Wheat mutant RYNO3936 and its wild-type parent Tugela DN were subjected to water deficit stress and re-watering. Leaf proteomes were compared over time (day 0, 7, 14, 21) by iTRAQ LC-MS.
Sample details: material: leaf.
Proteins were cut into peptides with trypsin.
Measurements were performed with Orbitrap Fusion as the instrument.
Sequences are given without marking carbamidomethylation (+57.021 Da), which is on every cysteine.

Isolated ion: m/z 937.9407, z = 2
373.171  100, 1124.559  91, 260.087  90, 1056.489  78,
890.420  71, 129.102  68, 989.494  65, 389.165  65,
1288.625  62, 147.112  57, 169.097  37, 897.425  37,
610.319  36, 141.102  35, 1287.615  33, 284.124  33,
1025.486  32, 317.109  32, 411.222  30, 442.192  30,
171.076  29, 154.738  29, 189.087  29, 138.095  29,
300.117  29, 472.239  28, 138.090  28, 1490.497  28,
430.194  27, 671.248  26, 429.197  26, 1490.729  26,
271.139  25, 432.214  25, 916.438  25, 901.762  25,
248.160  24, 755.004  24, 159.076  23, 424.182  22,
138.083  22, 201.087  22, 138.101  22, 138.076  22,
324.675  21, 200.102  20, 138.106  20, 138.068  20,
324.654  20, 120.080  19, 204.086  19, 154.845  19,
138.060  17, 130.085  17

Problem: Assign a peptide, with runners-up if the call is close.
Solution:
1. STEAAQYVQDTAAQYTK (prob. 99%)

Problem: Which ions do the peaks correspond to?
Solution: 373.17 int TEAA; 1124.56 y10; 129.10 y1-H2O; 389.17 b4; 147.11 y1; 897.43 y8; 610.32 y5; 1287.62 y11; 1025.49 y9; 411.22 y3; 442.19 b5-H2O; 171.08 b2-H2O; 189.09 b2; 300.12 b3-H2O; 271.14 int AAQ; 248.16 y2; 130.09 y1-NH3

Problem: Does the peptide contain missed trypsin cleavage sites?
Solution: There are none.

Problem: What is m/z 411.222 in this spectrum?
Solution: The identity of the m/z 411.222 peak is y3: the last 3 residues (YTK), charge 1+.

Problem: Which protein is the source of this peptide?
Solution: Group3 late embryogenesis abundant protein (Wrab17, A0A9R1GR52), residues 122 to 138.

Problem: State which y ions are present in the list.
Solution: y1, y2, y3, y5, y8, y9, y10 and y11.